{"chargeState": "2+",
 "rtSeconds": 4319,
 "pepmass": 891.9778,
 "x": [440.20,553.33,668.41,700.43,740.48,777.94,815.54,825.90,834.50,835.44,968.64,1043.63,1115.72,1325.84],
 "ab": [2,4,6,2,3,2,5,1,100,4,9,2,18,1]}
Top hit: (tmt)-ANPEVEVFPIDNLP
Confidence: fairly high
Mods: a TMT 6/10/11-plex tag on the N-terminus
Molecular formula: C79[13C]4H128N17[15N]O25
Precursor error: +0.4 ppm
Backbone bonds with an ion: 4 of 13
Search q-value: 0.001
Organism: Pelagomonas calceolata
Precursor neutral mass: 1781.941 Da
Stretches of unproven order: A1-V5, E6-V7, P9-I10, D11-P14
Peak annotations:
y5-18	553.33
y6	668.41
b5	740.48
y7	815.54
b7	968.64
y9	1043.63
b8	1115.72
b10	1325.84

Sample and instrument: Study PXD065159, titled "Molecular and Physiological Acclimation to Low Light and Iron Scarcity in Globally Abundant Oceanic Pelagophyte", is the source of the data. This one is from Pelagomonas calceolata. Experimental condition: strain: CCMP1756; material: cells; medium: Aquil synthetic seawater; mixed conditions: iron replete, deplete and resupply at high and low light, day and night, plus pooled reference; fraction: 3. Enzymatic digestion was performed using trypsin. Run on LTQ Orbitrap Velos, fragmented with CID. Fragment m/z values are accurate only to about 0.5.